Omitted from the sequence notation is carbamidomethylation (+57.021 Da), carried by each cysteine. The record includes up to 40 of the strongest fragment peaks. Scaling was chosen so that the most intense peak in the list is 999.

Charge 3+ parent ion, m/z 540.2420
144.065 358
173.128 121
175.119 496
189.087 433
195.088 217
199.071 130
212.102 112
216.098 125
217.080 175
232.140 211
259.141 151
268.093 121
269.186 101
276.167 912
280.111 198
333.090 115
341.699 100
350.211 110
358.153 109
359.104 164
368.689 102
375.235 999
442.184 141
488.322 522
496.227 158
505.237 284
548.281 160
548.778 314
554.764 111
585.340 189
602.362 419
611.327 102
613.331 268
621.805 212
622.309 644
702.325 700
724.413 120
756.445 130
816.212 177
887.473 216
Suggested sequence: DTCFSTEGPNLVTR, carrying a sodium ion in place of a proton (+21.982 Da) at an undetermined site
Confidence: high
Protein match: Albumin (Alb, P07724); Observed mass: 1617.704 Da
Interpreted peaks:
175.119 → y1
189.087 → a2
199.071 → b2-H2O
212.102 → internal PN
217.080 → b2
259.141 → y2-NH3
276.167 → y2
341.699 → y6-NH3++
350.211 → y6++
359.104 → b3-H2O
375.235 → y3
488.322 → y4
548.281 → y10++
585.340 → y5-NH3
602.362 → y5
621.805 → y11++
756.445 → y7

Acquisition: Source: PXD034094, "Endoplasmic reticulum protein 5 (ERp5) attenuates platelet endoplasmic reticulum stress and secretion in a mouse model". In terms of species, the sample is from Mus musculus. Sample conditions: genotype: wild type; material: platelet releasate; treatment: thrombin 0.5 U/ml; time: 5 min; sex: male. The proteins had been digested by trypsin. MS/MS on Q Exactive HF, fragmentation by HCD.